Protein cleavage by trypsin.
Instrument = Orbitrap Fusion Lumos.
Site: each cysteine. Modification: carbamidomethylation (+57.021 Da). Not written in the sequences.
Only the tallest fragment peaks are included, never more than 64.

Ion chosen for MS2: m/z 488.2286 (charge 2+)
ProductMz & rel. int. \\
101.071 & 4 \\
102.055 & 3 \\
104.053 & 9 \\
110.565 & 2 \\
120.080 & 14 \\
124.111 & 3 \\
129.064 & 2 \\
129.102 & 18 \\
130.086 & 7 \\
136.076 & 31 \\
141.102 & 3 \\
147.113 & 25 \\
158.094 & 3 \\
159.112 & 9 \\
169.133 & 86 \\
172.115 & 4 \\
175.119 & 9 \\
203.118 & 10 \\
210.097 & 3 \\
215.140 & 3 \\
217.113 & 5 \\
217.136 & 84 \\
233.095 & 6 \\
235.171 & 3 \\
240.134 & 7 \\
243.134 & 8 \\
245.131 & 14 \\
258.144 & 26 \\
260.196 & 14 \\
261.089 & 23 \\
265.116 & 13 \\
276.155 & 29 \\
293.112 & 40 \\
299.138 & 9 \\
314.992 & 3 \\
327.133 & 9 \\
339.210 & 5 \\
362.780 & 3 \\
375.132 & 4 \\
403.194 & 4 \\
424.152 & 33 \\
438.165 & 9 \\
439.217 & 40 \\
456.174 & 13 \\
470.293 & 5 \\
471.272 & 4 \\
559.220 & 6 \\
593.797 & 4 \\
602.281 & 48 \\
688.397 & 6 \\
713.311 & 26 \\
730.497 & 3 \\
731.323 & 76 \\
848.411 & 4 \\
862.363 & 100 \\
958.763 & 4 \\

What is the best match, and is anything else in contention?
{"IMEYYEK": "99%"}

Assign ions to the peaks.
- y1, 147.113
- y2, 276.155
- y3, 439.217
- y4, 602.281
- y5, 731.323
- y6, 862.363
- b2, 245.131
- y1-18, 129.102
- y1-17, 130.086
- y2-18, 258.144
- y5-18, 713.311
- a2, 217.136
- internal ME-28, 233.095
- internal ME, 261.089
- internal EY-28, 265.116
- internal EY, 293.112
- internal YY-28, 299.138
- internal YY, 327.133
- internal MEY, 424.152
- internal EYY-18, 438.165
- internal EYY, 456.174
- E immonium, 102.055
- M immonium, 104.053
- Y immonium, 136.076